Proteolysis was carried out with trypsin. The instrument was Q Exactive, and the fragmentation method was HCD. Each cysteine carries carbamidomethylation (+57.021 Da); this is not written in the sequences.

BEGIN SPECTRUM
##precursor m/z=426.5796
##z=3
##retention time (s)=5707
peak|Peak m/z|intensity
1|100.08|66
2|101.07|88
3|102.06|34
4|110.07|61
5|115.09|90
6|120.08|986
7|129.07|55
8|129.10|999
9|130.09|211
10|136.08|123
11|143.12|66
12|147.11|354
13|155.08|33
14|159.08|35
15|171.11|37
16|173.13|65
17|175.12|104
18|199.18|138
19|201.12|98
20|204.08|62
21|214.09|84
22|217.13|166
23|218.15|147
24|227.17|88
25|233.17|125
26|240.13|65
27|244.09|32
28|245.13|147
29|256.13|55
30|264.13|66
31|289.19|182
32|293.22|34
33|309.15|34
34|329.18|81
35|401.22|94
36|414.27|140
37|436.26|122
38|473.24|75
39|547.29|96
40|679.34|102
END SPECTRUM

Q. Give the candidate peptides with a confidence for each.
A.
#1 IKPFLDQFAAK | 99%

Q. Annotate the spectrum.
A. 101.07 is Q immonium, 120.08 is F immonium, 129.10 is y(1)-H2O+, 130.09 is y(1)-NH3+, 147.11 is y(1)+, 201.12 is y(2)-NH3+, 217.13 is int. PF-CO, 218.15 is y(2)+, 244.09 is int. DQ, 245.13 is int. PF, 289.19 is y(3)+, 436.26 is y(4)+, 473.24 is int. PFLD, 547.29 is y(5)-NH3+, 679.34 is y(6)+

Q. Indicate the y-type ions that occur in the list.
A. y1, y2, y3, y4 and y6.

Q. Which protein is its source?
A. Apolipoprotein A-I (B5G357), residues 120 to 130; the same sequence is also encoded elsewhere (other genes: 1).

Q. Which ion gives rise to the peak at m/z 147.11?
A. The peak at m/z 147.11 is assigned to y(1)+, which represents the last residue (K), charge 1+.